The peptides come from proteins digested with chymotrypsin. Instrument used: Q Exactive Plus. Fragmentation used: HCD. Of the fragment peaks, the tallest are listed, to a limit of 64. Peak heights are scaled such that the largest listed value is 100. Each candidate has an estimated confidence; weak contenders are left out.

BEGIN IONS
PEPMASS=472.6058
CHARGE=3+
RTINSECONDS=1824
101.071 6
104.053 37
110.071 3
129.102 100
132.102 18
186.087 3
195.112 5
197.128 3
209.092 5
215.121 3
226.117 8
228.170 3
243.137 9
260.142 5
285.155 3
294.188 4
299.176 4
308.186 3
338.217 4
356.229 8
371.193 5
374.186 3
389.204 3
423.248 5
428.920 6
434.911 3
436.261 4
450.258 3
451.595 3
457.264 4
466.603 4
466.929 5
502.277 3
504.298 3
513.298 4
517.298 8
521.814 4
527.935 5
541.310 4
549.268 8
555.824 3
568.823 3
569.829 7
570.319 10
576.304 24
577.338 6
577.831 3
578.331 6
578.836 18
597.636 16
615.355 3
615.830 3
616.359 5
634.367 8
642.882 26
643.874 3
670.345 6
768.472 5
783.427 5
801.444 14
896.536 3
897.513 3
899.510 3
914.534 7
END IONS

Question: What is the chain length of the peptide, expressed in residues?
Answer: 12 residues.

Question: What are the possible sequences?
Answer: MKNKIGQVKQEL (confidence 0.99)

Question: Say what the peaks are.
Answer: 132.102 is y1; 389.204 is y3; 517.298 is y4; 616.359 is y5; 801.444 is y7; 914.534 is y8; 521.814 is y9++; 578.836 is y10++; 642.882 is y11++; 260.142 is b2; 374.186 is b3; 502.277 is b4; 615.355 is b5; 308.186 is b5++; 899.510 is b8; 450.258 is b8++; 578.331 is b10++; 243.137 is y2-H2O; 371.193 is y3-H2O; 897.513 is y8-NH3; 513.298 is y9-NH3++; 570.319 is y10-NH3++; 634.367 is y11-NH3++; 299.176 is b5-H2O++; 783.427 is b7-NH3; 569.829 is b10-NH3++; 466.603 is parent-H2O+++; 466.929 is parent-NH3+++; 186.087 is internal GQ; 228.170 is internal VK; 285.155 is internal GQV; 356.229 is internal NKI; 101.071 is imm(Q); 104.053 is imm(M)